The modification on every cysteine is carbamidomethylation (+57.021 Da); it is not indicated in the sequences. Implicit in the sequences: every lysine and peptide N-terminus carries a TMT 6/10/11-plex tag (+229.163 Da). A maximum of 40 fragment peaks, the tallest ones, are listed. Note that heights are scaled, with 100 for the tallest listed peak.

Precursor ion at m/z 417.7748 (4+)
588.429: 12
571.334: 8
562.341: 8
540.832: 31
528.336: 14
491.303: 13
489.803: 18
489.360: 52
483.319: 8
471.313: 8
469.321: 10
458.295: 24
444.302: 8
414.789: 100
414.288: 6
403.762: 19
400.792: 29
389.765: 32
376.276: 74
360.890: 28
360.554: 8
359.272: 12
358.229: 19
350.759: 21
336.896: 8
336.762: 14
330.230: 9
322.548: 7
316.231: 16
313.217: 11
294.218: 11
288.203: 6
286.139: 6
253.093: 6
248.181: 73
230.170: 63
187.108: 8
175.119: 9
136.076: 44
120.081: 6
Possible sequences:
1. KLQHDVLK 99%
Monoisotopic mass: 1667.0703 Da; Share of listed intensity explained: 48%; Bonds covered: 7 of 7; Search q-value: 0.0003; Observed mass: 1667.070 Da
Peaks accounted for:
m/z 414.789: b3^2
m/z 376.276: y1
m/z 230.170: intact tag
m/z 489.360: y2
m/z 540.832: b5^2
m/z 360.890: b5^3
m/z 350.759: b2^2
m/z 588.429: y3
m/z 294.218: b1^2
m/z 483.319: b4^2
m/z 322.548: b4^3
m/z 253.093: int. HD

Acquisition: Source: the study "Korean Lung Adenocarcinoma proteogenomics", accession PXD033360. Taxonomy: Homo sapiens. Recorded for this sample: material: lung tissue; clinical group: never-smoker lung adenocarcinoma without EGFR or ALK alteration; extract: tryptic peptides, high-pH reversed-phase fraction, global proteome; fraction: 19. The digest was prepared with trypsin. Which instrument and fragmentation? Q Exactive and HCD.